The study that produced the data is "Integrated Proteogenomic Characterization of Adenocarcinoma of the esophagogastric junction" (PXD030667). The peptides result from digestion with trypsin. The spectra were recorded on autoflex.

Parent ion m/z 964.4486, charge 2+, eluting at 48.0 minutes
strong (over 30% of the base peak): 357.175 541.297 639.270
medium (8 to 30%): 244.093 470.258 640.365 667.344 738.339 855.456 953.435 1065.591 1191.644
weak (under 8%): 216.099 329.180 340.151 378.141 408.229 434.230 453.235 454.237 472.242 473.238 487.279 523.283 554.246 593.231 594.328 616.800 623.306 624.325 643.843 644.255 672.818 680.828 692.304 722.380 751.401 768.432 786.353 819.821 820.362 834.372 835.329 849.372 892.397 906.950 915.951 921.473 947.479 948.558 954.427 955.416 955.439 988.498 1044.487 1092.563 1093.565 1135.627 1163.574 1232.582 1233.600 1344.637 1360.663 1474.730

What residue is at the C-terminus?
Lysine, symbol K.

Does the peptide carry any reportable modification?
Yes. The peptide carries the following: phosphorylation on S6 and phosphorylation on S13.

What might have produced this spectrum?
1. NEIIQS[Phospho]PISQVPS[Phospho]VEK 99%

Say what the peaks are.
216.099 is a2+ | 244.093 is b2+ | 329.180 is a3+ | 340.151 is b3-NH3+ | 357.175 is b3+ | 378.141 is internal S[Phospho]PI | 453.235 is b4-NH3+ | 470.258 is b4+ | 541.297 is y5-H3PO4+ | 616.800 is y11-H3PO4++ | 639.270 is y5+ | 640.365 is y6-H3PO4+ | 667.344 is b6-H3PO4+ | 680.828 is y12-H3PO4++ | 738.339 is y6+ | 768.432 is y7-H3PO4+ | 786.353 is y13++ | 834.372 is y14-NH3++ | 849.372 is y7-NH3+ | 855.456 is y8-H3PO4+ | 953.435 is y8+ | 955.439 is p-H2O++ | 1044.487 is b9-H2O+ | 1065.591 is y10-H3PO4+ | 1092.563 is b10-H3PO4+ | 1093.565 is b10-H3PO4+ M+1 | 1163.574 is y10+ | 1191.644 is b11-H3PO4+ | 1232.582 is y11-H3PO4+ | 1360.663 is y12-H3PO4+

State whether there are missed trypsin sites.
No, none.